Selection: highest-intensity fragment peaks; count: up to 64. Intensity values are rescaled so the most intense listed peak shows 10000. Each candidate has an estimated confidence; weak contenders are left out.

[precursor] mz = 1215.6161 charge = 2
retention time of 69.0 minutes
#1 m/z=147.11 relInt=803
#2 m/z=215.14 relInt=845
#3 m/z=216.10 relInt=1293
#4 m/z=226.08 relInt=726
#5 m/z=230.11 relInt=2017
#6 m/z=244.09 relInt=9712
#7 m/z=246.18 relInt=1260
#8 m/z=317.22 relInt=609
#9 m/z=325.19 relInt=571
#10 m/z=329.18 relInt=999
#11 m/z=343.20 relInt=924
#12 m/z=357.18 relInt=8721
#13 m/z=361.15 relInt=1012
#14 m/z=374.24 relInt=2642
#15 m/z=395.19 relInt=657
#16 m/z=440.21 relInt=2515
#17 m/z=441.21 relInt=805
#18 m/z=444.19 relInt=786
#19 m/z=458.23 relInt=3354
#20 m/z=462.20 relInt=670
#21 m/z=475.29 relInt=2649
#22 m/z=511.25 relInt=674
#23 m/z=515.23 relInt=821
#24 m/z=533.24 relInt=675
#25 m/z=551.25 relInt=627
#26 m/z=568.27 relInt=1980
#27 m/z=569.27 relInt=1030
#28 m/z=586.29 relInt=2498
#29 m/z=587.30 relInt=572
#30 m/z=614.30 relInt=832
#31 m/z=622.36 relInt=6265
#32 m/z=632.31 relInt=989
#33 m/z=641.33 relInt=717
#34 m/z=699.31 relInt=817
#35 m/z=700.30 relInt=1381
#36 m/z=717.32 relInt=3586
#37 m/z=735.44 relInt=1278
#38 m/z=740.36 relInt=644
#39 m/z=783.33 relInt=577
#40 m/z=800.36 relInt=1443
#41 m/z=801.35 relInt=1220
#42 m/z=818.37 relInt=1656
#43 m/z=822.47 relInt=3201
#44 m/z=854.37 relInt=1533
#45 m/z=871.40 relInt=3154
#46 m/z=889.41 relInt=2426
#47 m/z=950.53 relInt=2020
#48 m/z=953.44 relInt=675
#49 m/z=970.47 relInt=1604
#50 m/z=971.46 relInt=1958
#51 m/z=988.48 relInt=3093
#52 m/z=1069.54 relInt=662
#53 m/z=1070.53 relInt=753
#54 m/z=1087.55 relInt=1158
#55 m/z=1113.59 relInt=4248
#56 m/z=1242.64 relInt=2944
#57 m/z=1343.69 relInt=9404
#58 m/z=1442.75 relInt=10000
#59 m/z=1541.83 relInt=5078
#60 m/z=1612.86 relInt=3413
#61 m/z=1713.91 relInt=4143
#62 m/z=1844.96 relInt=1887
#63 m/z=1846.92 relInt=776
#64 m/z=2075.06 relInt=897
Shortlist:
1. NEITQMTAVVTEYQSIFTGAVK, probability 0.99
Chemical formula: C107H172N26O36S | Calculated mass: 2429.2148 Da | Intensity explained: 90% | Backbone bonds with an ion: 20 of 21 | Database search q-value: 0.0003 | Observed mass: 2429.218 Da | Order taken from the database: N1-E2
What each peak is: 147.11 (y1); 215.14 (IT internal); 216.10 (a2); 226.08 (b2-18); 230.11 (TQ internal); 244.09 (b2); 246.18 (y2); 317.22 (y3); 325.19 (ITQ-18 internal); 329.18 (a3); 343.20 (ITQ internal); 357.18 (b3); 361.15 (TQM internal); 374.24 (y4); 440.21 (b4-18); 458.23 (b4); 462.20 (TQMT internal); 475.29 (y5); 568.27 (b5-18); 586.29 (b5); 622.36 (y6); 699.31 (b6-18); 700.30 (b6-17); 717.32 (b6); 735.44 (y7); 800.36 (b7-18); 801.35 (b7-17); 818.37 (b7); 822.47 (y8); 871.40 (b8-18); 889.41 (b8); 950.53 (y9); 970.47 (b9-18); 971.46 (b9-17); 988.48 (b9); 1069.54 (b10-18); 1070.53 (b10-18 iso1); 1087.55 (b10); 1113.59 (y10); 1242.64 (y11); 1343.69 (y12); 1442.75 (y13); 1541.83 (y14); 1612.86 (y15); 1713.91 (y16); 1844.96 (y17)

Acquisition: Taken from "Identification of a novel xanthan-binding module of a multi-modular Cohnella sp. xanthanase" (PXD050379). Taxon: Cohnella sp. Experimental condition: strain: 56 VKM B-36720; genome: JAZDQE000000000; material: culture supernatant (secretome); extract: in-gel tryptic digest. Protein digestion was performed with trypsin. These are HCD spectra acquired on Q Exactive HF.